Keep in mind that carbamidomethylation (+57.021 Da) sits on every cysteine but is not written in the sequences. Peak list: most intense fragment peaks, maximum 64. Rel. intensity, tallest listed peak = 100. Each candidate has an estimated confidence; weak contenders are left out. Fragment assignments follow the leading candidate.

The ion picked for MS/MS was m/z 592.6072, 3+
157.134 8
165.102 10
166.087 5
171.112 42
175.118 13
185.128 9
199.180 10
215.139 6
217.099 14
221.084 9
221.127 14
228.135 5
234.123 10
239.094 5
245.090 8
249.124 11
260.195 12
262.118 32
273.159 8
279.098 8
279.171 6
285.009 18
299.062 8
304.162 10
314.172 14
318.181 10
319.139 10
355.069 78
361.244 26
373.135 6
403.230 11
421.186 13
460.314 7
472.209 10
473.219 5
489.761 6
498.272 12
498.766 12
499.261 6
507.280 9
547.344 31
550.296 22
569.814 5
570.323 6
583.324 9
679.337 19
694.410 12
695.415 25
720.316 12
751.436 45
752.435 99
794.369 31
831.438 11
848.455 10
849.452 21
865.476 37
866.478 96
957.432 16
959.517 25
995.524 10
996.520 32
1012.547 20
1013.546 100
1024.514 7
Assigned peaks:
m/z 175.118: y1+
m/z 304.162: y2+
m/z 403.230: y3+
m/z 550.296: y4+
m/z 679.337: y5+
m/z 794.369: y6+
m/z 957.432: y7+
m/z 249.124: b2+
m/z 720.316: b6+
m/z 221.127: a2+
Match: TFVQEDVYDEFVER
Conf.: highly likely, 90%
Lower-ranked matches: nothing close
Modified residues: none
Matched intensity: 13%
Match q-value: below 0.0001
Looks chimeric with: GIFNGFSVTLK, charge 2, m/z 591.83; its peaks: b2+ 171.112, y2+ 260.195, b3+ 318.181, y3+ 361.244, y4+ 460.314, y5+ 547.344, y6+ 694.410, y7+ 751.436, y8+ 865.476, y9+ 1012.547

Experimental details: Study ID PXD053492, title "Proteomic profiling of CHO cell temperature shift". The sample originates from Cricetulus griseus. Sample conditions: strain: CHO-K1 (monoclonal antibody producing); material: cells; medium: SFM-II; treatment: 37 °C (no shift). Cleavage enzyme: trypsin. Spectra were recorded on Orbitrap Eclipse using HCD fragmentation.